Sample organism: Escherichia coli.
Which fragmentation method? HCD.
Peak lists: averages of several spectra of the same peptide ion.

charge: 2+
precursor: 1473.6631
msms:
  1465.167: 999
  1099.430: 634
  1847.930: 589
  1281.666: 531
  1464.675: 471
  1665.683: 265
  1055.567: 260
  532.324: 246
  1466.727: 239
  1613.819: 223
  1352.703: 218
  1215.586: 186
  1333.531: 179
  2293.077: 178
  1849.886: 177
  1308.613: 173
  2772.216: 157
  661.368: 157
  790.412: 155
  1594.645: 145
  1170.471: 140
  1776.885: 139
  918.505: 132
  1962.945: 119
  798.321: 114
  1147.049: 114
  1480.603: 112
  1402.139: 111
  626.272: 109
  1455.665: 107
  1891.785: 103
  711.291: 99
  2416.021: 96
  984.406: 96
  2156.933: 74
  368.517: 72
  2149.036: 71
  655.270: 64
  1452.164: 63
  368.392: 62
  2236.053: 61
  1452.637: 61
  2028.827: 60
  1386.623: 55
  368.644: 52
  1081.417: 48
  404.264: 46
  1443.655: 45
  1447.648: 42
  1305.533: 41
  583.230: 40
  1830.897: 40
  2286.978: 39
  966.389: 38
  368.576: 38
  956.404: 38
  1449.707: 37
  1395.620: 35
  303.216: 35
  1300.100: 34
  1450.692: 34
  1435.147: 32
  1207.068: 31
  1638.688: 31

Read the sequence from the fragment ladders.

With m/z 1473.6631 and charge 2+, the precursor has a neutral mass of 2945.312 Da.

Reading the y ions from the C-terminus, with water plus a proton (19.018) as the start:
y2 303.216: +284.198 = a gap that fits K + R (order open)
y3 404.264: +101.048 = T
y(n) 532.324: +128.060 = a gap that fits Q, or A + G (order open)
y(n) 661.368: +129.044 = E
y(n) 790.412: +129.044 = E
y(n) 918.505: +128.093 = K
y(n) 1055.567: +137.062 = H
y(n) 1281.666: +226.099 = a gap that fits E + P (order open)
y(n) 1352.703: +71.037 = A
y(n) 1613.819: +261.116 = a gap that fits F + N (order open)
y(n) 1776.885: +163.066 = Y
y(n) 1847.930: +71.045 = A
y(n) 1962.945: +115.015 = D
y(n) 2149.036: +186.091 = W
y(n) 2236.053: +87.017 = S
y(n) 2293.077: +57.024 = G
Mass difference, last y ion to MH+: 653.24 = a stretch that the mass alone does not identify

b ions, from the N-terminus, starting at a proton (1.007):
b(n) 711.291: +710.284 = a stretch that the mass alone does not identify
b(n) 798.321: +87.030 = S
b(n) 984.406: +186.085 = W
b(n) 1099.430: +115.024 = D
b(n) 1170.471: +71.041 = A
b(n) 1333.531: +163.060 = Y
b(n) 1480.603: +147.072 = F
b(n) 1594.645: +114.042 = N
b(n) 1665.683: +71.038 = A
b(n) 1891.785: +226.102 = a gap that fits E + P (order open)
b(n) 2028.827: +137.042 = H
b(n) 2156.933: +128.106 = K
b(n) 2772.216: +615.283 = a stretch that the mass alone does not identify
MH+ minus water minus the last b ion: 156.09 = R

b 2772.216 plus y 303.216 differs from the neutral mass plus two protons by 128.11 = K

Together the steps give [653.24 Da]GSWDAYFNA[226.102 Da]HKEE[128.060 Da]TKR, with each open stretch written as its mass.

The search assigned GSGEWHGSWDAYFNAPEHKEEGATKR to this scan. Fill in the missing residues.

Gap 653.24 -> GSGEWH (653.256)
Gap 226.102 -> PE (226.095)
Gap 128.060 -> GA (128.059)
The whole peptide comes to 2945.312 Da, against 2945.312 measured.

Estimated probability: 99%
Fragment annotation: 303.216: y2; 404.264: y3; 532.324: y5; 661.368: y6; 790.412: y7; 918.505: y8; 1055.567: y9; 1281.666: y11; 1352.703: y12; 1613.819: y14; 1776.885: y15; 1847.930: y16; 1962.945: y17; 2149.036: y18; 2236.053: y19; 2293.077: y20; 1147.049: y20 2+; 1215.586: y21 2+; 1308.613: y22 2+; 711.291: b7; 798.321: b8; 984.406: b9; 1099.430: b10; 1170.471: b11; 1333.531: b12; 1480.603: b13; 1594.645: b14; 1665.683: b15; 1891.785: b17; 2028.827: b18; 2156.933: b19; 2772.216: b25; 1386.623: b25 2+; 1449.707: y13-NH3; 1830.897: y16-NH3; 1207.068: y21-NH3 2+; 1300.100: y22-NH3 2+; 966.389: b9-H2O; 1081.417: b10-H2O; 956.404: a9; 1305.533: a12; 1464.675: precursor-H2O 2+; 1465.167: precursor-NH3 2+; 1450.692: y13-NH3 M+1